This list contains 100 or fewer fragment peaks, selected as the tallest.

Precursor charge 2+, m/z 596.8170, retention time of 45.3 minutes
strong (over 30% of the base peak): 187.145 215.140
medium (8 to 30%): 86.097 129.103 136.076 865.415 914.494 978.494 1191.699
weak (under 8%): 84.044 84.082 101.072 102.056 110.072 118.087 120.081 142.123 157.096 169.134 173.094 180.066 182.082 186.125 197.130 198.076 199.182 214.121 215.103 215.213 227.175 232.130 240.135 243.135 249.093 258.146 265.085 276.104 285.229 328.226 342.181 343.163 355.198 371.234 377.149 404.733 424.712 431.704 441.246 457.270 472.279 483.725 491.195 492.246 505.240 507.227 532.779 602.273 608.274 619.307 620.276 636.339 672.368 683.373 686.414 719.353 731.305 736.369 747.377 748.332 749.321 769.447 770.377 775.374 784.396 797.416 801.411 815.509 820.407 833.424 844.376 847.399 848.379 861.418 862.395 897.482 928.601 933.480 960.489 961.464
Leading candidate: TLIEKTM[Oxidation]QNV
P(correct): 99%
Chemical formula: C50H89N13O18S
Theoretical neutral mass: 1191.6169 Da
Backbone bonds with an ion: 7 of 9
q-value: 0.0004
Neutral mass: 1191.619 Da
Residues the ladder does not order: T1-L2, M7-Q8
Fragment annotation: immonium E-H2O (84.044), immonium K-NH3 (84.082), immonium L/I (86.097), immonium Q (101.072), immonium E (102.056), y1 (118.087), a2 (187.145), b2-H2O (197.130), internal LI-CO (199.182), y2-H2O (214.121), y2-NH3 (215.103), b2 (215.140), internal LI (227.175), y2 (232.130), internal EK-H2O (240.135), internal IE (243.135), internal TM[Oxidation] (249.093), internal EK (258.146), internal M[Oxidation]Q (276.104), b3 (328.226), y3-H2O (342.181), y3-NH3 (343.163), internal IEK (371.234), internal TM[Oxidation]Q (377.149), b4 (457.270), internal IEKT (472.279), internal TM[Oxidation]QN (491.195), y4 (507.227), y5 (608.274), y6-CH4SO (672.368), b6 (686.414), y6 (736.369), b7-CH4SO (769.447), y7-CH4SO (801.411), y7-H2O (847.399), y7-NH3 (848.379), y7 (865.415), y8-CH4SO (914.494), y8-H2O (960.489), y8-NH3 (961.464), y8 (978.494)

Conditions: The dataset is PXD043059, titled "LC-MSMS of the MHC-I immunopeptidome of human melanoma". The sample under study is from Homo sapiens. A protease was not used on the sample before the peptides were measured. The instrument in this experiment was orbitrap.